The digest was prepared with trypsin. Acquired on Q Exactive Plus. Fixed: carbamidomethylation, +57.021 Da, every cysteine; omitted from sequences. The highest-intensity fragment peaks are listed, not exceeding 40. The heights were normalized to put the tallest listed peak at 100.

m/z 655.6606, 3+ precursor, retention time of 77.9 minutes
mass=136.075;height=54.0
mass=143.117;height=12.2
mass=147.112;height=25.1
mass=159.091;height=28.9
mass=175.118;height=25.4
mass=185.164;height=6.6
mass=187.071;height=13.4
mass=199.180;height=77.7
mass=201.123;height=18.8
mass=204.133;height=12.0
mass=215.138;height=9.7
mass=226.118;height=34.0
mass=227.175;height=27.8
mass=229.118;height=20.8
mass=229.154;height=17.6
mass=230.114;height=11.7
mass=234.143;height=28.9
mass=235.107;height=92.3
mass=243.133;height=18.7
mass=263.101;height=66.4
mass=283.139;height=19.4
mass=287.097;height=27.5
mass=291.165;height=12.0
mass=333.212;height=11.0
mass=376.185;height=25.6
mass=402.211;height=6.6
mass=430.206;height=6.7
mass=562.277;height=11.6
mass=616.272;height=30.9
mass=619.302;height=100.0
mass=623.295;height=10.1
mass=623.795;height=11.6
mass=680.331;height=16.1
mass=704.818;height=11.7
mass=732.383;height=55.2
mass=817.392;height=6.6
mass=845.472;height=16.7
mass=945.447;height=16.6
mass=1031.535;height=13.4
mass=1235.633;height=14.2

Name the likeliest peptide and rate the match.
DFLEPQGFGELLGNDVSK, high

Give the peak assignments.
- 147.11: y1+
- 234.14: y2+
- 333.21: y3+
- 562.28: y5+
- 619.30: y6+
- 732.38: y7+
- 845.47: y8+
- 1031.54: y10+
- 1235.63: y12+
- 263.10: b2+
- 376.19: b3+
- 235.11: a2+
- 187.07: internal GE
- 199.18: internal LL-CO
- 215.14: internal LE-CO
- 226.12: internal PQ
- 227.18: internal LL
- 243.13: internal LE
- 283.14: internal PQG
- 287.10: internal GND
- 430.21: internal PQGF
- 616.27: internal PQGFGE